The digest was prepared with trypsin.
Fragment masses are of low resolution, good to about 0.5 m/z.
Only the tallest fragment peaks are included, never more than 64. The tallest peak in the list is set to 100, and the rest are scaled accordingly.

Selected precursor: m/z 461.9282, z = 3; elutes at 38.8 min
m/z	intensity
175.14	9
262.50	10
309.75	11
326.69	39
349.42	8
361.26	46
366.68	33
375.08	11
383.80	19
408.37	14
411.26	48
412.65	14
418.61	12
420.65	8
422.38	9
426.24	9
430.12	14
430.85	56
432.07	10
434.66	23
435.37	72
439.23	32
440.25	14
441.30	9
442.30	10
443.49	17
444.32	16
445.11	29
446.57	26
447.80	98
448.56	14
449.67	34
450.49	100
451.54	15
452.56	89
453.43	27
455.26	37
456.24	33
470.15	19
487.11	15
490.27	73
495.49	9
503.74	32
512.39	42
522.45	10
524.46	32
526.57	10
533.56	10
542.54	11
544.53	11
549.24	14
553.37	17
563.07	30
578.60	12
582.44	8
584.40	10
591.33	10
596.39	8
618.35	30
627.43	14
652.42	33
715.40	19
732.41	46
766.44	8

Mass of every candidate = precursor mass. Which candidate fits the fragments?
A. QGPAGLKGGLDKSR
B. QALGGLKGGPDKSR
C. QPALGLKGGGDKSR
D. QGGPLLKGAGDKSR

Candidate A. Ion types: b and y; matched: 15 for A, 4 for B, 6 for C and 6 for D.

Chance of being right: 0.99
Annotated peaks: 175.14 (y1), 309.75 (y5²⁺), 326.69 (b7²⁺), 366.68 (y7²⁺), 383.80 (b9²⁺), 411.26 (b5), 430.85 (y8²⁺), 524.46 (b6), 618.35 (y5), 652.42 (b7), 732.41 (y7), 766.44 (b9)